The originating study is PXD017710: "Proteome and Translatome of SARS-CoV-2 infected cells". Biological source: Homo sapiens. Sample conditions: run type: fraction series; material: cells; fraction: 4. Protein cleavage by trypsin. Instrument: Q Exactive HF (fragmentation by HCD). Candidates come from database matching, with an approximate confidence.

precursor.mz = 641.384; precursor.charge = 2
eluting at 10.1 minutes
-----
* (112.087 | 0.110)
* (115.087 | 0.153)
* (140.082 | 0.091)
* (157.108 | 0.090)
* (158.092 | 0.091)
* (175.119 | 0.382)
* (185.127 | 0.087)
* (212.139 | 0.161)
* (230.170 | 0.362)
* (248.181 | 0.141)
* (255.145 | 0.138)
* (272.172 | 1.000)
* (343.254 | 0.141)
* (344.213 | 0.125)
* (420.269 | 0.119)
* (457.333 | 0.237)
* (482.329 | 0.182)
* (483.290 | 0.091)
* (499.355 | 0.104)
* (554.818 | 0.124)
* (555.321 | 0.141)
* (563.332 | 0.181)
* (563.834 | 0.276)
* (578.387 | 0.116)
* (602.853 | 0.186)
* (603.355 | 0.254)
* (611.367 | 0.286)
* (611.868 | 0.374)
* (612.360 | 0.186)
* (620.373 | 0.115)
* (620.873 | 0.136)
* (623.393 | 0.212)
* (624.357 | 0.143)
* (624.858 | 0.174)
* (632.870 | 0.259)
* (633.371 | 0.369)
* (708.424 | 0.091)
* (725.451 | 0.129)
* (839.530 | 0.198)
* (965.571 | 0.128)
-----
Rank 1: [TMT6plex]-LRPEREPR, high, 99%
Modifications: a TMT 6/10/11-plex tag on the N-terminus | Theoretical neutral mass: 1280.7516 Da | Cleavages seen: 5 of 7 | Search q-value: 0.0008
Peak assignments:
y1: 175.119
y2: 272.172
b1: 343.254
b2: 499.355
b4: 725.451
y1-H2O: 157.108
y1-NH3: 158.092
y2-NH3: 255.145
b2-NH3: 482.329
b4-NH3: 708.424
precursor-NH3(2+): 632.870
imm R-NH3: 112.087
tag ion: 230.170
precursor-NH3(2+) M+1: 633.371